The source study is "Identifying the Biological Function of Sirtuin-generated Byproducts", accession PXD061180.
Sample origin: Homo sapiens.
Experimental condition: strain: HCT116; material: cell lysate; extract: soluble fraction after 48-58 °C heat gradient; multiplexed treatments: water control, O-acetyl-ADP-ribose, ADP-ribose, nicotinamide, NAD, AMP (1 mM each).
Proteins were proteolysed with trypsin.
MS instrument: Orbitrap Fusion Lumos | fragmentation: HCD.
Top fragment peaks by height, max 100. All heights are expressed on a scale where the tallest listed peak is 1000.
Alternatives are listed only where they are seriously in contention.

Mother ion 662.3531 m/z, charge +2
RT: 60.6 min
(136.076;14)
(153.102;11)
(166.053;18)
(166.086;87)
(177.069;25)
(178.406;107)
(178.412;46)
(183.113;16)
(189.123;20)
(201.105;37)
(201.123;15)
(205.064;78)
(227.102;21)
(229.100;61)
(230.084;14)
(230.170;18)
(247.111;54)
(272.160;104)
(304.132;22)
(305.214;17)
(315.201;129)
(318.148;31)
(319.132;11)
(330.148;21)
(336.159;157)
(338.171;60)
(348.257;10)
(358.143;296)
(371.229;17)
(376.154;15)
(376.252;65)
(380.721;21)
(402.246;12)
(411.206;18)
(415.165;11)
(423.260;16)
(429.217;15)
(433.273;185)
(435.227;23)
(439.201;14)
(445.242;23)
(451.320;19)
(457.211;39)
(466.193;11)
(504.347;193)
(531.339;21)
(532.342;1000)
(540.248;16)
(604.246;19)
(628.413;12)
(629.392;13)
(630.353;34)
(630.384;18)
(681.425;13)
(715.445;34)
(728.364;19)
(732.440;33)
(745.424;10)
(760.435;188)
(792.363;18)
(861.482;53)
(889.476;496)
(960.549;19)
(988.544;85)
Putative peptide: (tmtpro)-AGVPMEVM(ox)GL
Reliability: 0.99
Modifications: a TMTpro tag on the N-terminus and oxidation on M8; Formula: C51[13C]7H99N11[15N]2O17S2; Calculated mass: 1322.6899 Da; Precursor mass error: +1.3 ppm; Cleavages seen: 8 of 9; From protein: 26S proteasome non-ATPase regulatory subunit 14 (PSMD14, O00487); Position in protein: 47-56; Taxon: Homo sapiens; Neutral mass: 1322.692 Da; Peptide ends: one end was not made by the enzyme; Residues whose order the peaks leave open: G9-L10
Marked peaks: 189.123 -> y2, 336.159 -> y3, 435.227 -> y4, 792.363 -> y7, 376.252 -> b1, 433.273 -> b2, 532.342 -> b3, 629.392 -> b4, 760.435 -> b5, 889.476 -> b6, 988.544 -> b7, 272.160 -> y3-CH4SO, 318.148 -> y3-H2O, 371.229 -> y4-CH4SO, 728.364 -> y7-CH4SO, 348.257 -> a1, 504.347 -> a3, 732.440 -> a5, 861.482 -> a6, 960.549 -> a7, 630.353 -> precursor-CH4SO++, 177.069 -> M(ox)G-CO internal, 201.105 -> PM-CO internal, 205.064 -> M(ox)G internal, 229.100 -> PM internal, 247.111 -> VM(ox) internal, 304.132 -> VM(ox)G internal, 358.143 -> PME internal, 376.154 -> EVM(ox) internal, 457.211 -> VPME internal, 604.246 -> PMEVM(ox) internal, 305.214 -> cleaved tag